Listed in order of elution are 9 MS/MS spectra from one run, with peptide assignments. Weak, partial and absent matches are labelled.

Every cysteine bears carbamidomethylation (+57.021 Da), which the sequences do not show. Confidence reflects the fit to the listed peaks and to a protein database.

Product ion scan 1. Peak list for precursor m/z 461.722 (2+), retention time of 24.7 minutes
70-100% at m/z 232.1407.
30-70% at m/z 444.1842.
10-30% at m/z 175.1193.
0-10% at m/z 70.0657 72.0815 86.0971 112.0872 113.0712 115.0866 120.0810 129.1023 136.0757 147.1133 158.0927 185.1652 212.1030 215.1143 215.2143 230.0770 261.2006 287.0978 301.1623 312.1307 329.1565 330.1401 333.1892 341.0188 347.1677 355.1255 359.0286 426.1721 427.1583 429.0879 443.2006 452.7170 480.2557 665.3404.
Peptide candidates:
  QENAFSAR	0.90
Elemental formula: C38H59N13O14 | Calculated mass: 921.4304 Da | Source protein: 5'-nucleotidase (Esi_0167_0081, D8LGH6) | Location: 367-374 | Taxon: Ectocarpus siliculosus | Neutral mass: 921.429 Da
Fragment ions:
  112.0872 immonium R-NH3
  120.0810 immonium F
  158.0927 y1-NH3
  175.1193 y1
  333.1892 y3
  355.1255 b3-NH3
  452.7170 precursor-H2O++
  480.2557 y4
  665.3404 y6

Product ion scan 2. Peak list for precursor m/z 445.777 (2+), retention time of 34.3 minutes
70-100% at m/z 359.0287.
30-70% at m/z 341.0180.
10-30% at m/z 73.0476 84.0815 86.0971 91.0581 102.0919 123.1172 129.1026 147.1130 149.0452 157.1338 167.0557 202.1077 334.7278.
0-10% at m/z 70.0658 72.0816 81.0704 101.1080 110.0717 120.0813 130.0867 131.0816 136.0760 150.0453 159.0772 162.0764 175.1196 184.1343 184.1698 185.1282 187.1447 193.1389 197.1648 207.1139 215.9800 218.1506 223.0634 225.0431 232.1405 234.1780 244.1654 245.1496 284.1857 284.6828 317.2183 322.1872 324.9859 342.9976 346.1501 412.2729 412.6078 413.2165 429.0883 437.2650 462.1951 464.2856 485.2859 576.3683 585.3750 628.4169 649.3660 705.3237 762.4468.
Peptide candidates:
  KLNAFGLK	0.90
Elemental formula: C42H71N11O10 | Calculated mass: 889.5385 Da | Source protein: Ubiquinol cytochrome c reductase subunit QCR7 (QCR, D8LK78) | Location: 27-34 | Taxon: Ectocarpus siliculosus | Neutral mass: 889.539 Da
Fragment ions:
  84.0815 immonium K-NH3
  86.0971 immonium L/I
  101.1080 a1
  120.0813 immonium F
  129.1026 y1-H2O
  130.0867 y1-NH3
  147.1130 y1
  317.2183 y3
  437.2650 precursor-NH3++
  464.2856 y4
  649.3660 y6
  762.4468 y7

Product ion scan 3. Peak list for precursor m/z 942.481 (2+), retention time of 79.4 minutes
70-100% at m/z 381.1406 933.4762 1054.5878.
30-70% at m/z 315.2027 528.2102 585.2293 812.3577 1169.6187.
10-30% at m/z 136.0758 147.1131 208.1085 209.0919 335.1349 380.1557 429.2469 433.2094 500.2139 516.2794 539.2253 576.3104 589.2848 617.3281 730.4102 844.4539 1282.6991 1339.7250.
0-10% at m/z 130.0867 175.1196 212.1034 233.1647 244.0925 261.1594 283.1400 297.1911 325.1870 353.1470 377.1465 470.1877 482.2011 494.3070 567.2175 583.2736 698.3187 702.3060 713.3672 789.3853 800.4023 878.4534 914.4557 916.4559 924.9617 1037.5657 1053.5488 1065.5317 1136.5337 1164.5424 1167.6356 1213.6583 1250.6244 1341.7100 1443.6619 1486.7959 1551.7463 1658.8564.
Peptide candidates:
  QPGDFGLDPLNLTSNPAK	0.99
Elemental formula: C83H130N22O28 | Calculated mass: 1882.9425 Da | Source protein: Light harvesting complex protein (LHCP49, D7G3A4) | Location: 181-198 | Taxon: Ectocarpus siliculosus | Neutral mass: 1882.947 Da
Fragment ions:
  130.0867 y1-NH3
  147.1131 y1
  208.1085 b2-H2O
  209.0919 b2-NH3
  212.1034 int. NP
  283.1400 b3
  297.1911 y3-H2O
  315.2027 y3
  325.1870 int. PLN
  377.1465 int. GDFG
  380.1557 b4-H2O
  381.1406 b4-NH3
  429.2469 y4
  433.2094 int. DFGL
  516.2794 y5
  528.2102 b5-NH3
  576.3104 y11-H2O++
  585.2293 b6-NH3
  617.3281 y6
  698.3187 b7-NH3
  730.4102 y7
  812.3577 b8-H2O
  844.4539 y8
  878.4534 y17++
  933.4762 precursor-H2O++
  1037.5657 y10-NH3
  1054.5878 y10
  1136.5337 b11-H2O
  1169.6187 y11
  1282.6991 y12
  1339.7250 y13
  1486.7959 y14
  1551.7463 b15-H2O
  1658.8564 y16

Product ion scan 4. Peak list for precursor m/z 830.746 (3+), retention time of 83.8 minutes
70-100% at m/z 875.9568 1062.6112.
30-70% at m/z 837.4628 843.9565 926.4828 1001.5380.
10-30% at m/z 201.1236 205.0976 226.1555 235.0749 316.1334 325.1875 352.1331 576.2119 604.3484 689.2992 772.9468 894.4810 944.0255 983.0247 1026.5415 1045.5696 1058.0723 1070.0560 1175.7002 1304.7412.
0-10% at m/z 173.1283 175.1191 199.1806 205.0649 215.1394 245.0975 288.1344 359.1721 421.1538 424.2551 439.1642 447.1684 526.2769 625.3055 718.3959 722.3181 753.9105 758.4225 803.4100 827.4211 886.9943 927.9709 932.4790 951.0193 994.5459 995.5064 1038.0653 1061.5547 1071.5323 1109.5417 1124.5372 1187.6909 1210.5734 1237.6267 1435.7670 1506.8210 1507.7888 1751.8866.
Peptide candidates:
  FGM[+15.9949]SSLTPM[+15.9949]AMELPKPTIFFGR	0.99
Elemental formula: C113H176N26O31S3 | Calculated mass: 2489.2157 Da | Source protein: ATP-dependent zinc metalloprotease FtsH (ftsH, D1J722) | Location: 548-569 | Taxon: Ectocarpus siliculosus | Neutral mass: 2489.216 Da
Fragment ions:
  173.1283 int. SL-CO
  175.1191 y1
  201.1236 int. SL
  205.0649 int. GM[+15.9949]
  205.0976 b2
  215.1394 int. LT
  226.1555 int. PK
  235.0749 int. M[+15.9949]S
  245.0975 int. PM[+15.9949]
  288.1344 b3-CH4SO
  316.1334 int. PM[+15.9949]A
  352.1331 b3
  421.1538 b4-H2O
  424.2551 int. PKPT
  439.1642 b4
  526.2769 y4
  689.2992 int. PM[+15.9949]AMEL
  718.3959 y12++
  722.3181 b7-H2O
  753.9105 y13++
  827.4211 y14++
  837.4628 y7
  843.9565 y15-CH4SO++
  875.9568 y15++
  894.4810 y16-CH4SO++
  926.4828 y16++
  951.0193 y17-CH4SO++
  983.0247 y17++
  994.5459 y18-CH4SO++
  1026.5415 y18++
  1061.5547 y19-NH3++
  1062.6112 y9
  1070.0560 y19++
  1175.7002 y10
  1304.7412 y11
  1435.7670 y12
  1506.8210 y13

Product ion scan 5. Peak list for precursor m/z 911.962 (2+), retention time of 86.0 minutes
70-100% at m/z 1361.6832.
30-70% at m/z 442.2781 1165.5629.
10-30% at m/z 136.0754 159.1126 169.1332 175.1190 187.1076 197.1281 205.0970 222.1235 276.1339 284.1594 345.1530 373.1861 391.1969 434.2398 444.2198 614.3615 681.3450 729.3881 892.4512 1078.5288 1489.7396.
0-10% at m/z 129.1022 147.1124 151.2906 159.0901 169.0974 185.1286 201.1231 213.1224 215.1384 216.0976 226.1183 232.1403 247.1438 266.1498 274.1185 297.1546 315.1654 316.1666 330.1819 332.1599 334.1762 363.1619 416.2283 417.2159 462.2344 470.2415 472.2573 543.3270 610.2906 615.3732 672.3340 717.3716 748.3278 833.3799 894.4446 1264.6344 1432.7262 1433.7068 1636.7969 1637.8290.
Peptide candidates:
  SVFGAPVSWYDATPLGR	0.99
Elemental formula: C85H123N21O24 | Calculated mass: 1821.9050 Da | Source protein: Uncharacterized protein (Esi_0040_0029, D7G0B6) | Location: 1018-1034 | Taxon: Ectocarpus siliculosus | Neutral mass: 1821.909 Da
Fragment ions:
  136.0754 immonium Y
  159.0901 immonium W
  159.1126 a2
  169.0974 b2-H2O
  169.1332 int. PV-CO
  175.1190 y1
  187.1076 b2
  197.1281 int. PV
  205.0970 int. FG
  226.1183 int. GAP
  232.1403 y2
  247.1438 int. VF
  266.1498 int. PVS-H2O
  274.1185 int. SW
  276.1339 int. FGA
  284.1594 int. PVS
  316.1666 b3-H2O
  334.1762 b3
  373.1861 b4-H2O
  391.1969 b4
  434.2398 a5
  442.2781 y4
  444.2198 b5-H2O
  462.2344 b5
  470.2415 int. PVSW
  543.3270 y5
  614.3615 y6
  672.3340 y12-H2O++
  681.3450 y12++
  729.3881 y7
  748.3278 int. PVSWYD
  892.4512 y8
  1078.5288 y9
  1165.5629 y10
  1264.6344 y11
  1361.6832 y12
  1432.7262 y13
  1489.7396 y14
  1636.7969 y15

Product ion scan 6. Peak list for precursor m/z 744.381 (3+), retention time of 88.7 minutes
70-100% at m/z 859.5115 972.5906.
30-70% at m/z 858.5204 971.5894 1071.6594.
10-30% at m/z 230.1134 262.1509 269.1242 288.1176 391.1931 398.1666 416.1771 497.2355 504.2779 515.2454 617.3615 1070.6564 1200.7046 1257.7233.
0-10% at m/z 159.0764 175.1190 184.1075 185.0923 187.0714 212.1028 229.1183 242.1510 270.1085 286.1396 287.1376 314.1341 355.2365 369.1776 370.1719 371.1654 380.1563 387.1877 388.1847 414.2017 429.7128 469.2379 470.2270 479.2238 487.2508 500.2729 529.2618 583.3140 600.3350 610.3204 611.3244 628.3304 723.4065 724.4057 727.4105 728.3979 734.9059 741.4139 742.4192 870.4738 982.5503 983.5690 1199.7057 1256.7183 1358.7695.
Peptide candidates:
  AM[+15.9949]FGQPEITLGVIPGWGGTQR	0.60
Neutral mass: 2230.121 Da
Fragment ions:
  175.1190 y1
  429.7128 y8++
Likely also present: GATGEVLLQLLESR, 2+, precursor 743.42. Ions: b3 230.1134, y2 262.1509, b4 287.1376, y3 391.1931, b5 416.1771, y4 504.2779, b6 515.2454, y5 617.3615, b7 628.3304, b8 741.4139, y8 971.5894, b10 982.5503, y9 1070.6564, y10 1199.7057, y11 1256.7183

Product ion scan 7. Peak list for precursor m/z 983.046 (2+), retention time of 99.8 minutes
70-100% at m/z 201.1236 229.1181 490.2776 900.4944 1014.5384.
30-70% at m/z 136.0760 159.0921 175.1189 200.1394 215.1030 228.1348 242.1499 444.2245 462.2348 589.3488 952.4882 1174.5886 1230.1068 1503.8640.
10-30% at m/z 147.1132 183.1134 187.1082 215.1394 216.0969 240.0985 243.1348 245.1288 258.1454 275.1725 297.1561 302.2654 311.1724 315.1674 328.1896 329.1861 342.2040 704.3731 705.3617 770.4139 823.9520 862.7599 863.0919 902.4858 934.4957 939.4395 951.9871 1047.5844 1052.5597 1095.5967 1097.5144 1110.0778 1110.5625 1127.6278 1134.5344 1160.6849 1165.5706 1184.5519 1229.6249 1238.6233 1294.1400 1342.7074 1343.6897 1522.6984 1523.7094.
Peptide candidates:
  ADKFPFVILNAFGVLDAK	0.90
Elemental formula: C95H145N21O24 | Calculated mass: 1964.0771 Da | Source protein: Dihydroflavonol-4-reductase (Esi_0017_0193, D7FMQ6) | Location: 206-223 | Taxon: Ectocarpus siliculosus | Neutral mass: 1964.077 Da
Fragment ions:
  147.1132 y1
  200.1394 y2-H2O
  201.1236 y2-NH3
  297.1561 b3-H2O
  315.1674 b3
  328.1896 int. VLD
  444.2245 b4-H2O
  462.2348 b4
  900.4944 b8-H2O
  934.4957 y9
  1047.5844 y10
  1127.6278 b10-H2O
  1160.6849 y11
  1503.8640 y14

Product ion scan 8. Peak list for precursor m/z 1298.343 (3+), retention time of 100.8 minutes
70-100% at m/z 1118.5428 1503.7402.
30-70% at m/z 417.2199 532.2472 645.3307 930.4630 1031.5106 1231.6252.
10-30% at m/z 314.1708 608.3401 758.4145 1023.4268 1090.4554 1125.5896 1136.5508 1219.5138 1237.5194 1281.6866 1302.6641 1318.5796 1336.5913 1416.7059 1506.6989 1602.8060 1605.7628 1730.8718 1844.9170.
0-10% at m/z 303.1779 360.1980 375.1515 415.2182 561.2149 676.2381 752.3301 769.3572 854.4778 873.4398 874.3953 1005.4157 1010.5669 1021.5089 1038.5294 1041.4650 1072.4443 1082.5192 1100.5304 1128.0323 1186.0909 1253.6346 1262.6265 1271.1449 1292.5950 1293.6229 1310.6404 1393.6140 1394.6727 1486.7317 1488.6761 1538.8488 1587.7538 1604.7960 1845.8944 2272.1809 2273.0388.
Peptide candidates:
  NGRLPVVNFAAGGIATPADAALM[+15.9949]M[+15.9949]QLGVDGVFVGSGIFK	0.60
Neutral mass: 3892.007 Da
Fragment ions:
  608.3401 y6
  854.4778 y8
  1010.5669 y10
  1125.5896 y11
  1186.0909 b24++
  1281.6866 y13
  1538.8488 b16

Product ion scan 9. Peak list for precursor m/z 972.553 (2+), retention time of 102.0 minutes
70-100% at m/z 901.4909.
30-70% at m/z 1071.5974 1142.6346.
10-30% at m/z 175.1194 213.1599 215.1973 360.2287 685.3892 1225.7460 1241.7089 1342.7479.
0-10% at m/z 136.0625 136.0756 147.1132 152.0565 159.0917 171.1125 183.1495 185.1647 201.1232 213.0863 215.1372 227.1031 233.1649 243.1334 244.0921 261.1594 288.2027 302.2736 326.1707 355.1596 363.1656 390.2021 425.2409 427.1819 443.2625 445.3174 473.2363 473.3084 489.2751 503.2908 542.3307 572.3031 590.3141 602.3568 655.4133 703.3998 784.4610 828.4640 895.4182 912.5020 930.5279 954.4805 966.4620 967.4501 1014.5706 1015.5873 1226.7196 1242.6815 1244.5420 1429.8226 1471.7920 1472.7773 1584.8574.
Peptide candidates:
  VIFLETVAGIPGMVAGTLR	0.99
Elemental formula: C89H150N22O24S | Calculated mass: 1943.0914 Da | Source protein: Alternative oxidase isoform A (Esi_0071_0022, D7G615) | Location: 186-204 | Taxon: Ectocarpus siliculosus | Neutral mass: 1943.091 Da
Fragment ions:
  171.1125 int. VA
  175.1194 y1
  185.1647 a2
  201.1232 int. TV
  213.1599 b2
  215.1372 int. TL
  233.1649 int. IF-CO
  243.1334 int. LE
  261.1594 int. IF
  288.2027 y2
  360.2287 b3
  390.2021 int. FLE
  445.3174 a4
  473.3084 b4
  602.3568 b5
  685.3892 b6-H2O
  703.3998 b6
  784.4610 b7-H2O
  901.4909 y9
  930.5279 b9
  1014.5706 y10
  1071.5974 y11
  1142.6346 y12
  1241.7089 y13
  1342.7479 y14
  1471.7920 y15
  1584.8574 y16

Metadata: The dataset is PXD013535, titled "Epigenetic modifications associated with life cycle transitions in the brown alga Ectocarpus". Species of origin: Ectocarpus siliculosus. The study surveys histone post-translational modifications in the brown alga Ectocarpus by mass spectrometry of gel-purified histones. It combines this census with ChIP-seq and RNA-seq of sporophyte and gametophyte generations to relate histone marks to generation-biased gene expression. The deposited runs are identification runs. Experimental condition: strain: Ec32; material: histones from isolated nuclei; extract: acid-extracted histones, SDS-PAGE gel band, protease digest. The digestion used trypsin. Data were collected with HCD fragmentation on Q Exactive HF-X.